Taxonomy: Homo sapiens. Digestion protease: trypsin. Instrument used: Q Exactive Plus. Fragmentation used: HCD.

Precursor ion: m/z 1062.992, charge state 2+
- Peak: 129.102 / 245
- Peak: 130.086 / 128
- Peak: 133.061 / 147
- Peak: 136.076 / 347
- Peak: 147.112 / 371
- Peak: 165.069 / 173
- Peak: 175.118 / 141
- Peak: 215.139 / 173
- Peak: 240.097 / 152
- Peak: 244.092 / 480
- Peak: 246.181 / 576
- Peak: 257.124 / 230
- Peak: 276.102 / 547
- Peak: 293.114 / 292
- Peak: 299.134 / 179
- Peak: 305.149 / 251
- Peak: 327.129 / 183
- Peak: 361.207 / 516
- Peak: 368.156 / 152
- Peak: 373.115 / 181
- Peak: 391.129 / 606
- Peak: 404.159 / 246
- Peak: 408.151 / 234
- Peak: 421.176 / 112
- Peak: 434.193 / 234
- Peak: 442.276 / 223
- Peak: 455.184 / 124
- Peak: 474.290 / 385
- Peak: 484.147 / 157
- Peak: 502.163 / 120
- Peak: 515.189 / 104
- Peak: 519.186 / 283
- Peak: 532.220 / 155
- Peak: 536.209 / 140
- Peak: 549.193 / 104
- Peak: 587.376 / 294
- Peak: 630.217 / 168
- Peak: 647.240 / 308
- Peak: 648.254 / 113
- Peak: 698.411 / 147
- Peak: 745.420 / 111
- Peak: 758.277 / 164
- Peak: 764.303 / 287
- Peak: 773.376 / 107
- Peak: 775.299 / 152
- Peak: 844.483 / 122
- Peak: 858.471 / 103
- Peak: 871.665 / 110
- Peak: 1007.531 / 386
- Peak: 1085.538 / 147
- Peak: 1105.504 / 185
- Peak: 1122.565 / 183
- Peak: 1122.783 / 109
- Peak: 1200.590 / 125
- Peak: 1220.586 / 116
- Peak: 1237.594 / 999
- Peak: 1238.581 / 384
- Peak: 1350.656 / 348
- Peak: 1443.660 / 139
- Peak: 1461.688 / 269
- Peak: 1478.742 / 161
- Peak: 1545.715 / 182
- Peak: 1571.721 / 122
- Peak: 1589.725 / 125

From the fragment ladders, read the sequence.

Precursor m/z 1062.992, charge 2+, neutral mass 2123.969 Da.

y ions: C-terminus first, starting mass water plus a proton (19.018):
y1 147.112: +128.094 = K
y2 246.181: +99.069 = V
y3 361.207: +115.026 = D
y4 474.290: +113.083 = L/I
y5 587.376: +113.086 = L/I
y7 844.483: +257.107 = a gap, perhaps A + W, or E + Q
y8 1007.531: +163.048 = Y
y9 1122.565: +115.034 = D
y10 1237.594: +115.029 = a gap consistent with D
y12 1478.742: +241.148 = a gap, perhaps L/I + Q
Delta mass, final y ion to intact peptide (MH+): 646.23 = an unassigned stretch

Reading the b ions from the N-terminus, with a proton (1.007) as the start:
b2 244.092: +243.085 = a gap, perhaps D + Q, or E + N, or G + W
b3 391.129: +147.037 = M(+15.99)
b4 519.186: +128.057 = Q
b5 647.240: +128.054 = Q
b6 775.299: +128.059 = Q

Between the cleavages of b 775.299 and y 1237.594, by the precursor mass: 113.09 = L/I

Putting the steps together: (243.085 Da)M(ox)QQQL(115.029 Da)DY(257.107 Da)LLDVK. This is not a full sequence. Read L as L or I.

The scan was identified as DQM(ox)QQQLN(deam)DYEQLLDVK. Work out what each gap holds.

Gap 243.085 -> DQ (243.086)
Gap 115.029 -> N(deam) (115.027)
Gap 257.107 -> EQ (257.101)
The whole peptide comes to 2123.968 Da, against 2123.969 measured.

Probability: 0.99
Peak assignments:
mz,ion
129.102,y1-H2O
130.086,y1-NH3
136.076,imm. Y
147.112,y1
244.092,b2
246.181,y2
257.124,int QQ
276.102,int QM(ox)
293.114,int YE
327.129,b3-CH4SO
361.207,y3
373.115,b3-H2O
391.129,b3
404.159,int QM(ox)Q
455.184,b4-CH4SO
474.290,y4
502.163,b4-NH3
519.186,b4
532.220,int QM(ox)QQ
587.376,y5
630.217,b5-NH3
647.240,b5
698.411,y6-NH3
758.277,b6-NH3
775.299,b6
844.483,y7
1007.531,y8
1122.565,y9
1237.594,y10
1461.688,y12-NH3
1478.742,y12